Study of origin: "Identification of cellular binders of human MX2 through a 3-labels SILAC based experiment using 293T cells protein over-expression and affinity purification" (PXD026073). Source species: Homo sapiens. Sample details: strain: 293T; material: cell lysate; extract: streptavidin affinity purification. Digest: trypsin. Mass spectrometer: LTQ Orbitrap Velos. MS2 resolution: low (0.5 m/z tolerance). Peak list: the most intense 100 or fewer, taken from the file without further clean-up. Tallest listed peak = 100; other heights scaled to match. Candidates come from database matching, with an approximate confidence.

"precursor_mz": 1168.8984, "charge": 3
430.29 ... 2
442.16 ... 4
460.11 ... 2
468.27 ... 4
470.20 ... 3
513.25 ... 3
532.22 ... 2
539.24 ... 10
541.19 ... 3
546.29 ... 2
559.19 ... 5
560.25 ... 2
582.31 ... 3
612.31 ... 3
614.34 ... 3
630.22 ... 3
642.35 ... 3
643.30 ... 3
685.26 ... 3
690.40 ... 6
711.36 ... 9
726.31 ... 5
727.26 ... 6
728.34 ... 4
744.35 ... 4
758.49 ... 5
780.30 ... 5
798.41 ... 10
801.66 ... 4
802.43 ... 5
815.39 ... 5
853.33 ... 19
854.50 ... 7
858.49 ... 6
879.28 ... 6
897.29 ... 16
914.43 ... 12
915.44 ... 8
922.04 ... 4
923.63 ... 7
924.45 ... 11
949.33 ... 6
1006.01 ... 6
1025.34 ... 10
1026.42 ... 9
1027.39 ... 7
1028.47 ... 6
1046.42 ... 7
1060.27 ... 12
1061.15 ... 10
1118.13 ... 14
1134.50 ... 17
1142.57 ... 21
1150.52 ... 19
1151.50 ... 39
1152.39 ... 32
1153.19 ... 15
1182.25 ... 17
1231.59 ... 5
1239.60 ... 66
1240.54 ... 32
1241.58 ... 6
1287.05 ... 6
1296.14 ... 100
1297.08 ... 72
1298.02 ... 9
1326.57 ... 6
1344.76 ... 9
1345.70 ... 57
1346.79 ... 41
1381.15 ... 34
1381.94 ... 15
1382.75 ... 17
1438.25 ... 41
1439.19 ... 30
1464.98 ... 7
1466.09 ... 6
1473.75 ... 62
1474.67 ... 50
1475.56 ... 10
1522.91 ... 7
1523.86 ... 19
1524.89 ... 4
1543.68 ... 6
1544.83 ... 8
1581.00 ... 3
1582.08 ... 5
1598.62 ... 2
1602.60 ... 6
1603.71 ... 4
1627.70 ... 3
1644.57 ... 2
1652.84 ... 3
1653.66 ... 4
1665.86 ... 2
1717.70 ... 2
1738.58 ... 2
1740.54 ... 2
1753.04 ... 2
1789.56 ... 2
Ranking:
1. AEGSDVANAVLDGADC[Carbamidomethyl]IMLSGETAK[Label:2H(4)]GDYPLEAVR[Label:13C(6)], probability 99%
Modified residues: carbamidomethylation on C16, a SILAC label on K25 and a heavy SILAC label on R34 | Molecular formula: C140[13C]6H232[2H]4N40O55S2 | Calculated monoisotopic mass: 3503.6794 Da | Precursor error: -1.7 ppm | Explained intensity: 45%
Peaks accounted for: [(442.16, "b5-H2O"), (460.11, "b5"), (513.25, "y9^2"), (541.19, "b6-H2O"), (559.19, "b6"), (612.31, "b7-H2O"), (630.22, "b7"), (690.40, "y6"), (726.31, "b8-H2O"), (727.26, "b8-NH3"), (744.35, "b8"), (758.49, "y14^2"), (798.41, "b9-NH3"), (815.39, "b9"), (853.33, "y7"), (854.50, "y7 13C"), (914.43, "b10"), (915.44, "b10 13C"), (924.45, "y17^2"), (1025.34, "y9"), (1026.42, "y9 13C"), (1118.13, "y20^2"), (1142.57, "b12"), (1182.25, "y22^2"), (1239.60, "y23^2"), (1296.14, "y24^2"), (1326.57, "b27^2"), (1345.70, "y25^2"), (1381.15, "y26^2"), (1438.25, "y27^2"), (1473.75, "y28^2"), (1581.00, "y30^2"), (1652.84, "y32^2")]